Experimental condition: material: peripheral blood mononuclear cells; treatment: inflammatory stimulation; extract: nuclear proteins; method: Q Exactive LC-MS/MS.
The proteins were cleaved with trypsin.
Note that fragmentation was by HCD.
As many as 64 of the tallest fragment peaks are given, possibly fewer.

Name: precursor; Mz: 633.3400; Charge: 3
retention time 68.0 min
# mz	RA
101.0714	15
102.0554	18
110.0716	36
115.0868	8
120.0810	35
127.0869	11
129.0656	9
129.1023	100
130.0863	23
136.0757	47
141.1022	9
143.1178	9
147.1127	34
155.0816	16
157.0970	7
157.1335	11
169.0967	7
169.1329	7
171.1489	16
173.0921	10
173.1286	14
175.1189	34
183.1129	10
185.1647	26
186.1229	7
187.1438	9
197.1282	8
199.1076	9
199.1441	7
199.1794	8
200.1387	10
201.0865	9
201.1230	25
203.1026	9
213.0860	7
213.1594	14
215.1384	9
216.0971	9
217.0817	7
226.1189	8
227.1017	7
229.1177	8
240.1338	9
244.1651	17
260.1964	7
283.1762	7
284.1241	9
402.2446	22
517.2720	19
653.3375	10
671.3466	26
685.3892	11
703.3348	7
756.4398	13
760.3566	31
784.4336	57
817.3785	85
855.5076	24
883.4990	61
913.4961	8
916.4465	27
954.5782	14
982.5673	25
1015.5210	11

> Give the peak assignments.
175.1189 y1
402.2446 y3
517.2720 y4
703.3348 y6
760.3566 y7
817.3785 y8
916.4465 y9
1015.5210 y10
671.3466 b6
784.4336 b7
883.4990 b8
982.5673 b9
127.0869 b2-NH3++
653.3375 b6-H2O
756.4398 a7
855.5076 a8
954.5782 a9
102.0554 imm E

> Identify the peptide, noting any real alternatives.
IRAENSLVVVGGADDNLR
Chance of being right: 99%

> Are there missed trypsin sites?
The enzyme failed to cut after R2, giving a count of 1.

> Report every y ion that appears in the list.
y1, y3, y4, y6, y7, y8, y9 and y10.

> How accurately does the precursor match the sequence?
With a calculated m/z of 633.3412, the error comes to -1.9 ppm.